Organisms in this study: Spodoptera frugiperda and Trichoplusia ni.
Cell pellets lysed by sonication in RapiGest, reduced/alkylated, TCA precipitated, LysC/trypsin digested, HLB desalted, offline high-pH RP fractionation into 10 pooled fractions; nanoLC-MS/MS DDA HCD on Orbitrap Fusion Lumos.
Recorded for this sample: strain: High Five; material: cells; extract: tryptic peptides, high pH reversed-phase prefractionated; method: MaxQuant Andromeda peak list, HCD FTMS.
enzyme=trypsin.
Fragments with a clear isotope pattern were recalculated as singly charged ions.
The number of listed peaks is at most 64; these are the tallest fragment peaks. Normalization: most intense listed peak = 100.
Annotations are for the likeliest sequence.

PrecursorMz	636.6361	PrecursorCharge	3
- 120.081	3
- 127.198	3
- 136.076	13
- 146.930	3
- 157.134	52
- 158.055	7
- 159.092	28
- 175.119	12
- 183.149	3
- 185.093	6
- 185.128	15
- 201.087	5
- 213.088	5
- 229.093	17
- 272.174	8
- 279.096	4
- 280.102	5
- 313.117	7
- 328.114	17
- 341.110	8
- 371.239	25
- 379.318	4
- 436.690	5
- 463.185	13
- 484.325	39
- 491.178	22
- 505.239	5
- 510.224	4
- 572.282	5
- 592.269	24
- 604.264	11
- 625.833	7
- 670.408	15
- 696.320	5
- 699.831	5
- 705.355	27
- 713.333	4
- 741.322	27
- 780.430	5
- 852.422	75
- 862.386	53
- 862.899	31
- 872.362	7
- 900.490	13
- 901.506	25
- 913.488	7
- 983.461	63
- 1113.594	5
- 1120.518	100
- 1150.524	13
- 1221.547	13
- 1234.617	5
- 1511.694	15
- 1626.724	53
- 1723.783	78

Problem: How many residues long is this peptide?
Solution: Residue count: 16.

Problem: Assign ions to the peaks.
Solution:
y1 +R: 175.119
y4 +NSE: 505.239
y5 +S: 592.269
y6 +L: 705.355
y7 +F: 852.422
y8 +M: 983.461
y9 +H: 1120.518
y12 +DYI: 1511.694
y13 +D: 1626.724
y14 +P: 1723.783
y14^2: 862.386
b2 +AL: 185.128
a2: 157.134
int. PD-28: 185.093
int. PD: 213.088
int. DY: 279.096
int. PDD: 328.114
int. PDDY: 491.178
int. PDDYI: 604.264
int. PDDYIH: 741.322
immonium F: 120.081
immonium Y: 136.076

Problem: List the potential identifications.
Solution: ALPDDYIHMFLSNSER
Conf.: very high, 99%
Other candidates: none close